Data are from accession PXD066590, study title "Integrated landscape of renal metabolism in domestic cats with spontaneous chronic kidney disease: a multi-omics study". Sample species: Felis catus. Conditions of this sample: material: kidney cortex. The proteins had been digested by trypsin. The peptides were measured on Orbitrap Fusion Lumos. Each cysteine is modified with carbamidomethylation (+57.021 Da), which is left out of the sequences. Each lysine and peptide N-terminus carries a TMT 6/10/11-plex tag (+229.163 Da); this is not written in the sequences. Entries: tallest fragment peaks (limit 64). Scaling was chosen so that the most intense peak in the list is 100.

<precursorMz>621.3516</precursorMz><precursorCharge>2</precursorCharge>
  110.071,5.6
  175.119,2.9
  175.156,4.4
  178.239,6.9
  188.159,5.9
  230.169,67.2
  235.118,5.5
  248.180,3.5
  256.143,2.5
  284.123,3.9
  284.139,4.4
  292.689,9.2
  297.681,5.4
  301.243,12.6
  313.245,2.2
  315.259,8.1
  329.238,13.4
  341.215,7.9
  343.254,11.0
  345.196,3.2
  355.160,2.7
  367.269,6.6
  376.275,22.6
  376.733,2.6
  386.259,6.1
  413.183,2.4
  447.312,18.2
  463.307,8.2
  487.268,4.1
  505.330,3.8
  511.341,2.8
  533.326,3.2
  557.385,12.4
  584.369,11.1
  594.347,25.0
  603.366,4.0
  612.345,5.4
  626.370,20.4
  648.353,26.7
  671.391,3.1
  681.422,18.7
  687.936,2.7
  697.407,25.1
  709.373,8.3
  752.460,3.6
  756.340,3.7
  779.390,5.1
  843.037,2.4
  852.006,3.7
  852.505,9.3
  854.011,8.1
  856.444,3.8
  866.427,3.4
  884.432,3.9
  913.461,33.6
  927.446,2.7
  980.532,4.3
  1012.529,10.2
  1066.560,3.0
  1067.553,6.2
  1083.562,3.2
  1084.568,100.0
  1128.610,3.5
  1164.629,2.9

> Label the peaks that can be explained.
376.275 [y1]; 463.307 [y2]; 594.347 [y3]; 709.373 [y4]; 856.444 [y5]; 913.461 [y6]; 329.238 [b1]; 386.259 [b2]; 533.326 [b3]; 648.353 [b4]; 779.390 [b5]; 866.427 [b6]; 301.243 [a1]; 505.330 [a3]; 612.345 [precursor-H2O++]; 230.169 [whole tag]

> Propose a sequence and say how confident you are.
VGFDMSK, 99%

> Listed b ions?
b1, b2, b3, b4, b5 and b6.

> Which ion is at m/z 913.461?
The signal at m/z 913.461 corresponds to y6, namely the last 6 residues (GFDMSK), charge 1+.

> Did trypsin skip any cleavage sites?
Zero missed sites.

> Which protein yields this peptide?
Sterol carrier protein 2 (SCP2, A0ABI7ZBT2), residues 294 to 300.